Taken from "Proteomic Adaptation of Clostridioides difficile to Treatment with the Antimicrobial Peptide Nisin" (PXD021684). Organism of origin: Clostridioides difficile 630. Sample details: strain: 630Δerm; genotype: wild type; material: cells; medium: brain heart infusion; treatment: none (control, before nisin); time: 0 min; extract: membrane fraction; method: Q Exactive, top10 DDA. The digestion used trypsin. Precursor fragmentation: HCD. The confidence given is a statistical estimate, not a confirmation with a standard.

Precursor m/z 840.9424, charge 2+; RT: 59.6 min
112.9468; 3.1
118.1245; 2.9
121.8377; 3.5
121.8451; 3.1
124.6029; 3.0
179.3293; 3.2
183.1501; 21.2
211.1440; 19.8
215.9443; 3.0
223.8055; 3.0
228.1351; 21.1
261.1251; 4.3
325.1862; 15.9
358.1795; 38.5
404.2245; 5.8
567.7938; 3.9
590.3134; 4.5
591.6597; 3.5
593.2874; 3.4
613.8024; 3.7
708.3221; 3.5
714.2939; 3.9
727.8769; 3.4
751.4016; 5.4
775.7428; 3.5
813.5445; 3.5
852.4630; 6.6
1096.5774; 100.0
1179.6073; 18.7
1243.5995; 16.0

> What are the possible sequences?
INPIM(ox)PFTYAIGATR
Confidence: very strong
Lower-ranked matches: none

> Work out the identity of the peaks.
183.1501: int(PI-CO), 211.1440: int(PI), 228.1351: b(2)+, 261.1251: int(IM(ox)), 325.1862: b(3)+, 358.1795: int(PIM(ox)), 404.2245: y(4)+, 613.8024: y(11)-NH3++, 751.4016: y(7)+, 852.4630: y(8)+, 1096.5774: y(10)+, 1179.6073: y(11)-CH4SO+, 1243.5995: y(11)+

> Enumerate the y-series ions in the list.
y4, y7, y8, y10 and y11.

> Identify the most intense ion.
Ion y(10)+ is the peak at m/z 1096.5774: the last 10 residues (PFTYAIGATR), charge 1+.

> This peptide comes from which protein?
Membrane protein (CD630_14710, Q18BZ0), residues 670 to 684.